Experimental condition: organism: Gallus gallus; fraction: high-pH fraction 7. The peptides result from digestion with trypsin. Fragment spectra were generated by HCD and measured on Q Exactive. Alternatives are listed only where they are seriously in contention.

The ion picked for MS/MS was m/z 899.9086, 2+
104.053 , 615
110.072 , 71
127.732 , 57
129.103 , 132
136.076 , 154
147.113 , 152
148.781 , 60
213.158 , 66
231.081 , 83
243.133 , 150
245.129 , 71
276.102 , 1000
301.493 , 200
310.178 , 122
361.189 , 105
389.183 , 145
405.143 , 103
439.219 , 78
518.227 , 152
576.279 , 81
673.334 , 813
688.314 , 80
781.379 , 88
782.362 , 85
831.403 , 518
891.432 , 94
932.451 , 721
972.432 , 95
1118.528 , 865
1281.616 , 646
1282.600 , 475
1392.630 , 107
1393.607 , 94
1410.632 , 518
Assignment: SGMIEYWTGTPHEYK
Assignment confidence: confident
Molecular formula: C82H115N19O25S | Calculated mass: 1797.8032 Da | Share of listed intensity explained: 75% | Bonds covered: 11 of 14 | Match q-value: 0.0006 | Source protein: peptidylprolyl isomerase (PPWD1, F1NAJ2) | Location: 223-237 | Species: Gallus gallus | Precursor neutral mass: 1797.803 Da | Order not shown by the fragments: S1-M3, G9-T10
Ion assignments:
276.102 b3
1118.528 y9
673.334 y5
932.451 y8
104.053 imm M
1410.632 y11
831.403 y7
136.076 imm Y
518.227 b5
147.113 y1
243.133 int IE
389.183 b4
129.103 y1-18
310.178 y2
1392.630 y11-18
361.189 a4
1393.607 y11-17
576.279 y4
439.219 y3
110.072 imm H